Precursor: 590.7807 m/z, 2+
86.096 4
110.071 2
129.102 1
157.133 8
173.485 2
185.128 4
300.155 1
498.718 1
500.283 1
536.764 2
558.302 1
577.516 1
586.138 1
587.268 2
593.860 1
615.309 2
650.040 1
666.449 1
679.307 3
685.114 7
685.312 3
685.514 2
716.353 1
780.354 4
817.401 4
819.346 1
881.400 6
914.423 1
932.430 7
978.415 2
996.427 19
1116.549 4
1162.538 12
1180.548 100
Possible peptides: {"ALDTTDM(+15.99)ERL": "90%"}
Calculated monoisotopic mass: 1179.5442 Da | Precursor mass error: +2.3 ppm | Cleavages seen: 4 of 9 | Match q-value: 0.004 | Source protein: Transcription elongation factor SPT6 (SUPT6H, Q7KZ85) | Position in protein: 442-451 | Neutral mass: 1179.547 Da | Order not fixed by the main ion series: A1-L2, D6-L10
Fragment ions: y5 = 679.307 | y6 +T = 780.354 | y7 +T = 881.400 | y8 +D = 996.427 | y8^2 = 498.718 | b2 +AL = 185.128 | b3 +D = 300.155 | y4-CH4SO = 500.283 | y5-CH4SO = 615.309 | y6-CH4SO = 716.353 | y7-CH4SO = 817.401 | y8-CH4SO = 932.430 | y8-H2O = 978.415 | a2 = 157.133 | precursor = 1180.548 | Imm-L/I = 86.096

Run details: Species: Homo sapiens. Recorded for this sample: run type: fraction series; strain: SK-N-MC expressing HLA-A*02:01; material: cells; health: Ewing sarcoma; treatment: untreated; extract: HLA class I peptides (bb7.2 immunoprecipitation); fraction: 9. Protease digestion: not performed. The data come from Orbitrap Fusion.